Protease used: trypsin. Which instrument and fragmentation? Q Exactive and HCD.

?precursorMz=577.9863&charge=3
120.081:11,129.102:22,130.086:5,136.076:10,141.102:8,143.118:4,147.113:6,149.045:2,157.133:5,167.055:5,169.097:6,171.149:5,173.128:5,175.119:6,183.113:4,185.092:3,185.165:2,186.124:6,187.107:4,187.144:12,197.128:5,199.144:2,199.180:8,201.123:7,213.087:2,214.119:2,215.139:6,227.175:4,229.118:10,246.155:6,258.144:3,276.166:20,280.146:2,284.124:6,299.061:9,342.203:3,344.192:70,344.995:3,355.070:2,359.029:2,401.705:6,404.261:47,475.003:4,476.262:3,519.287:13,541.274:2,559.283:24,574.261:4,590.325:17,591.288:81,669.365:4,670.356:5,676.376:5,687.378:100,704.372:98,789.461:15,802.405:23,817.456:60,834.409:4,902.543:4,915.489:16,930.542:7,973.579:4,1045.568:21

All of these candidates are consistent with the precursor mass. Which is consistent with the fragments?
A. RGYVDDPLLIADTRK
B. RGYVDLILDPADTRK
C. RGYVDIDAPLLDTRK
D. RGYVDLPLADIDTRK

RGYVDLILDPADTRK, labeled B. Match counts for b and y ions: 6 for A, 15 for B, 6 for C and 6 for D.

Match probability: 99%
Peak labels:
- y1-H2O, 129.10
- y1-NH3, 130.09
- imm. Y, 136.08
- internal PA-CO, 141.10
- y1, 147.11
- internal PA, 169.10
- internal DP-CO, 185.09
- internal LI-CO, 199.18
- internal DL-CO, 201.12
- internal DP, 213.09
- internal LI, 227.18
- internal DL, 229.12
- internal DPA, 284.12
- internal DLI, 342.20
- y6(2+), 344.19
- y7(2+), 401.71
- y3, 404.26
- b4, 476.26
- y4, 519.29
- internal PADTR, 541.27
- b5-NH3, 574.26
- y5, 590.33
- b5, 591.29
- y6-H2O, 669.37
- y6-NH3, 670.36
- a6, 676.38
- y6, 687.38
- b6, 704.37
- a7, 789.46
- y7, 802.41
- b7, 817.46
- a8, 902.54
- y8, 915.49
- b8, 930.54
- b9, 1045.57